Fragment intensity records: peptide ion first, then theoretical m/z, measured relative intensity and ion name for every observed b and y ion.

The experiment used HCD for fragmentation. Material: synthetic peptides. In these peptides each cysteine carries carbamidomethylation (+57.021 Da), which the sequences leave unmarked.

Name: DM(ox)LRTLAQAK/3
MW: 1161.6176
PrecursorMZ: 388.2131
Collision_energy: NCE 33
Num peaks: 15
147.113 999 y(1)
209.126 27 y(4)++
218.150 755 y(2)
263.070 164 b(2)
266.631 62 b(4)++
346.208 154 y(3)
394.243 362 y(7)++
417.246 844 y(4)
450.785 838 y(8)++
524.303 73 y(9)++
530.330 137 y(5)
532.255 112 b(4)
631.377 147 y(6)
633.302 109 b(5)
746.387 32 b(6)

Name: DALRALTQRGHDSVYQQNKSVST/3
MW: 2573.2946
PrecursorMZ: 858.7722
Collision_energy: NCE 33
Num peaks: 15
187.071 48 b(2)
207.098 131 y(2)
456.257 60 b(4)
513.296 92 b(9)++
521.293 110 y(5)
610.336 250 b(11)++
667.850 999 b(12)++
711.366 272 b(13)++
760.900 475 b(14)++
842.432 688 b(15)++
853.416 145 y(15)++
906.461 753 b(16)++
970.490 575 b(17)++
1027.512 646 b(18)++
1091.559 169 b(19)++

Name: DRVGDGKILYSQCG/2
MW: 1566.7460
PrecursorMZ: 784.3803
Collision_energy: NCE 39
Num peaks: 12
236.070 956 y(2)
272.135 147 b(2)
421.230 126 b(8)++
428.225 274 b(4)
451.161 49 y(4)
477.772 65 b(9)++
543.252 999 b(5)
600.274 230 b(6)
728.369 486 b(7)
841.453 289 b(8)
954.537 191 b(9)
1117.600 72 b(10)

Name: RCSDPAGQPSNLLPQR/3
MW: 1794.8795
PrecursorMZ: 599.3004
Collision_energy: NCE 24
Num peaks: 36
175.119 35 y(1)
200.619 29 y(3)++
257.161 12 y(4)++
260.103 8 b(4)++
303.178 11 y(2)
308.629 210 b(5)++
344.148 158 b(6)++
372.658 242 b(7)++
400.230 516 y(3)
404.171 8 b(3)
436.688 205 b(8)++
462.767 999 y(8)++
485.214 27 b(9)++
513.314 226 y(4)
519.198 227 b(4)
526.796 12 y(9)++
528.730 22 b(10)++
555.307 8 y(10)++
585.751 45 b(11)++
616.251 91 b(5)
626.398 94 y(5)
639.352 23 y(12)++
642.294 312 b(12)++
687.288 416 b(6)
698.836 92 b(13)++
740.441 136 y(6)
744.309 183 b(7)
827.473 97 y(7)
872.368 730 b(8)
924.526 776 y(8)
1052.585 12 y(9)
1056.453 8 b(10)
1109.606 14 y(10)
1170.496 11 b(11)
1283.580 11 b(12)
1396.664 10 b(13)

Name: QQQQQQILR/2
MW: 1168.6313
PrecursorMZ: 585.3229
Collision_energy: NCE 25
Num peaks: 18
175.119 517 y(1)
257.124 506 b(2)
288.203 999 y(2)
385.183 263 b(3)
393.235 43 y(6)++
401.287 572 y(3)
457.264 267 y(7)++
513.242 111 b(4)
521.294 89 y(8)++
529.346 629 y(4)
641.300 54 b(5)
657.404 717 y(5)
769.359 14 b(6)
785.463 619 y(6)
882.443 37 b(7)
913.521 685 y(7)
995.527 42 b(8)
1041.580 18 y(8)

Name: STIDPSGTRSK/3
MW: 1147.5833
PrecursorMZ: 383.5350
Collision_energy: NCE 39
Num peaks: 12
147.113 259 y(1)
189.087 130 b(2)
234.145 42 y(2)
318.177 30 y(6)++
366.704 236 y(7)++
390.246 26 y(3)
491.294 39 y(4)
531.283 55 y(10)++
548.315 385 y(5)
635.347 999 y(6)
732.400 489 y(7)
847.427 42 y(8)

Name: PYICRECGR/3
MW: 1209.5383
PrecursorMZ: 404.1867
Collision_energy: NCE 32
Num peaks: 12
175.119 63 y(1)
232.140 25 y(2)
261.123 49 b(2)
339.161 26 y(5)++
392.171 67 y(3)
419.176 131 y(6)++
475.718 515 y(7)++
521.214 70 y(4)
534.238 11 b(4)
557.250 999 y(8)++
677.315 4 y(5)
837.345 6 y(6)

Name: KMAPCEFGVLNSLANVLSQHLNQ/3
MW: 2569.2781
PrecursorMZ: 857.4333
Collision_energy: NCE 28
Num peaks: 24
147.076 999 y(1)
261.119 141 y(2)
331.180 185 b(3)
510.736 103 b(9)++
511.262 263 y(4)
639.321 120 y(5)
667.815 511 b(12)++
717.306 84 b(6)
724.357 189 b(13)++
726.353 657 y(6)
759.876 184 b(14)++
816.897 186 b(15)++
839.437 845 y(7)
864.374 139 b(7)
866.431 463 b(16)++
921.396 110 b(8)
938.505 152 y(8)
1020.464 301 b(9)
1052.548 325 y(9)
1123.585 368 y(10)
1133.548 289 b(10)
1155.590 233 b(21)++
1156.079 130 y(21)++
1212.612 110 b(22)++

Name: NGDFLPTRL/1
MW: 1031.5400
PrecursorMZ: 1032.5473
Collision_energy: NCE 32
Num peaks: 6
287.099 202 b(3)
434.167 213 b(4)
486.303 113 y(4)
599.388 86 y(5)
746.456 999 y(6)
901.453 94 b(8)

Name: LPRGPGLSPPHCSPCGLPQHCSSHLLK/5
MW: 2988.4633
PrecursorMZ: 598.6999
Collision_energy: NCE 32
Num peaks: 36
147.113 526 y(1)
187.144 103 y(3)++
211.144 125 b(2)
260.197 355 y(2)
289.674 105 b(6)++
346.216 92 b(7)++
373.281 134 y(3)
389.732 165 b(8)++
402.873 164 y(10)+++
424.267 58 b(4)
438.259 86 b(9)++
452.900 55 b(13)+++
491.250 355 y(8)++
545.269 222 y(14)+++
578.341 797 b(6)
595.296 173 b(17)+++
603.806 999 y(10)++
635.330 154 b(12)++
670.333 128 b(19)+++
673.310 164 y(17)+++
678.846 235 b(13)++
684.404 114 y(6)
688.859 155 y(12)++
691.425 346 b(7)
705.661 146 y(18)+++
738.012 549 y(19)+++
767.022 124 y(20)+++
817.401 322 y(14)++
827.384 134 b(23)+++
835.898 450 b(16)++
844.435 260 y(7)
940.932 104 y(16)++
981.493 292 y(8)
1009.461 71 y(17)++
1057.988 92 y(18)++
1206.605 246 y(10)

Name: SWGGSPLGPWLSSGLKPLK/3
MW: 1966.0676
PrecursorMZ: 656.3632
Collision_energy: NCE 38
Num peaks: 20
147.113 474 y(1)
260.197 175 y(2)
274.119 759 b(2)
331.140 52 b(3)
357.250 999 y(3)
485.345 293 y(4)
598.429 55 y(5)
613.369 183 y(11)++
641.880 421 y(12)++
655.450 170 y(6)
698.422 62 y(13)++
742.482 301 y(7)
746.948 448 y(14)++
829.514 912 y(8)
847.485 65 y(17)++
942.598 396 y(9)
1128.678 195 y(10)
1225.730 587 y(11)
1282.752 680 y(12)
1395.836 174 y(13)

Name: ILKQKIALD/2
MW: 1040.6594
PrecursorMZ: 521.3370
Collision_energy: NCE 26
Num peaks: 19
134.045 84 y(1)
227.175 318 b(2)
247.129 219 y(2)
318.166 45 y(3)
355.270 27 b(3)
398.276 145 b(7)++
408.253 999 y(7)++
431.250 44 y(4)
454.818 427 b(8)++
464.795 525 y(8)++
483.329 57 b(4)
559.345 94 y(5)
611.424 69 b(5)
687.404 347 y(6)
724.508 127 b(6)
795.545 351 b(7)
815.499 759 y(7)
908.629 32 b(8)
928.583 114 y(8)

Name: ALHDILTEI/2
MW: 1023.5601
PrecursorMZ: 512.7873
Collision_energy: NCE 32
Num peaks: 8
132.102 910 y(1)
261.145 45 y(2)
322.187 221 b(3)
437.214 834 b(4)
550.298 999 b(5)
663.382 479 b(6)
764.430 191 b(7)
893.473 134 b(8)